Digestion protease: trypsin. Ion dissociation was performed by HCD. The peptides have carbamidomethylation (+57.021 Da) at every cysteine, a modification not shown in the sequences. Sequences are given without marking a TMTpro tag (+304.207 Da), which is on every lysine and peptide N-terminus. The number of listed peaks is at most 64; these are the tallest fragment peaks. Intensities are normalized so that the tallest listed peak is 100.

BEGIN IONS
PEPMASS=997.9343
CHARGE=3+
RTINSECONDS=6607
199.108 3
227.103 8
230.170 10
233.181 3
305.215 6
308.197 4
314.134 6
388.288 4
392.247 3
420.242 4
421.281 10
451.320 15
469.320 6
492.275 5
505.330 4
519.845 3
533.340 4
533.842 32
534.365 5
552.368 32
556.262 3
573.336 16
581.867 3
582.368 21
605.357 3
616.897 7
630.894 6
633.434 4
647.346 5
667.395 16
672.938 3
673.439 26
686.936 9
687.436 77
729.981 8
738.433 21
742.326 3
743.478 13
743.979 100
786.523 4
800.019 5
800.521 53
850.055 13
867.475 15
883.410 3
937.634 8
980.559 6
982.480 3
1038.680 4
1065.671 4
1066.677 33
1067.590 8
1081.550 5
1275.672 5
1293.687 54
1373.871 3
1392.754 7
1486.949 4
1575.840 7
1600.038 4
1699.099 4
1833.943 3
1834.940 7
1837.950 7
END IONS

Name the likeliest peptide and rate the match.
SLKEPPIIIVPESLEADTK (99%)

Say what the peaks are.
451.320 [y1] | 552.368 [y2] | 667.395 [y3] | 738.433 [y4] | 867.475 [y5] | 980.559 [y6] | 1067.590 [y7] | 1293.687 [y9] | 647.346 [y9++] | 1392.754 [y10] | 392.247 [b1] | 505.330 [b2] | 937.634 [b3] | 469.320 [b3++] | 1066.677 [b4] | 533.842 [b4++] | 582.368 [b5++] | 630.894 [b6++] | 1373.871 [b7] | 687.436 [b7++] | 1486.949 [b8] | 743.979 [b8++] | 1600.038 [b9] | 800.521 [b9++] | 1699.099 [b10] | 850.055 [b10++] | 1275.672 [y9-H2O] | 1038.680 [a4] | 199.108 [internal-EP-CO] | 227.103 [internal-EP] | 308.197 [internal-PPI] | 314.134 [internal-PES] | 421.281 [internal-PPII] | 534.365 [internal-PPIII] | 556.262 [internal-PESLE] | 633.434 [internal-PPIIIV] | 305.215 [intact tag]
Further peaks fit a co-eluting peptide: DGENYVVLLDSTLPR, 2+, precursor 998.04. Ions: 573.336 [y5] | 883.410 [b5] | 982.480 [b6] | 1081.550 [b7] | 1575.840 [y14]